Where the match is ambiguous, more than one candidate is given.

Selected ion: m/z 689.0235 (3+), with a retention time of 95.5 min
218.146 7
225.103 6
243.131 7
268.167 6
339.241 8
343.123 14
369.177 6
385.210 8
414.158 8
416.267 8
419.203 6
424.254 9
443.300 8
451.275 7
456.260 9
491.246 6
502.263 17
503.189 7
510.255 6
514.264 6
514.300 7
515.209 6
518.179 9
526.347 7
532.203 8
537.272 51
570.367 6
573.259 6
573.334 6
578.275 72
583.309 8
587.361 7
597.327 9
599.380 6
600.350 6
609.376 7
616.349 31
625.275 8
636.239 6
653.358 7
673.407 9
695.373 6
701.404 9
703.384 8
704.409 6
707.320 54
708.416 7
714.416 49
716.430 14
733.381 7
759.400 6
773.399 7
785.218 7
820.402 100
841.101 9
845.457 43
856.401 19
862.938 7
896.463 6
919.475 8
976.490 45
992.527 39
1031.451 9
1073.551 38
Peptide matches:
* SGPLFIVMFPGVIESGSEAK (99%)
Modifications: none
Molecular formula: C95H149N21O28S
Calculated monoisotopic mass: 2064.0602 Da
Precursor error: -5.6 ppm
Backbone bonds with an ion: 11 of 19
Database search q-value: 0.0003
Measured neutral mass: 2064.049 Da
Order not fixed by the main ion series: S1-F5, I6-V7, G16-E18, A19-K20
Peak annotations:
218.146 7 y2
225.103 6 unassigned
243.131 7 unassigned
268.167 6 GPL internal
339.241 8 unassigned
343.123 14 unassigned
369.177 6 unassigned
385.210 8 unassigned
414.158 8 unassigned
416.267 8 unassigned
419.203 6 unassigned
424.254 9 unassigned
443.300 8 unassigned
451.275 7 unassigned
456.260 9 unassigned
491.246 6 y5
502.263 17 b5
503.189 7 unassigned
510.255 6 unassigned
514.264 6 unassigned
514.300 7 unassigned
515.209 6 unassigned
518.179 9 unassigned
526.347 7 unassigned
532.203 8 unassigned
537.272 51 y11²⁺
570.367 6 PLFIV internal
573.259 6 unassigned
573.334 6 unassigned
578.275 72 y6
583.309 8 PGVIES internal
587.361 7 unassigned
597.327 9 unassigned
599.380 6 unassigned
600.350 6 unassigned
609.376 7 unassigned
616.349 31 unassigned
625.275 8 unassigned
636.239 6 unassigned
653.358 7 unassigned
673.407 9 unassigned
695.373 6 unassigned
701.404 9 PLFIVM internal
703.384 8 unassigned
704.409 6 unassigned
707.320 54 y7
708.416 7 unassigned
714.416 49 b7
716.430 14 unassigned
733.381 7 unassigned
759.400 6 unassigned
773.399 7 y15-H2O²⁺
785.218 7 unassigned
820.402 100 y8
841.101 9 unassigned
845.457 43 b8
856.401 19 unassigned
862.938 7 unassigned
896.463 6 unassigned
919.475 8 y9
976.490 45 y10
992.527 39 b9
1031.451 9 unassigned
1073.551 38 y11

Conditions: Enzyme used for proteolysis: trypsin. MS used: timsTOF Pro.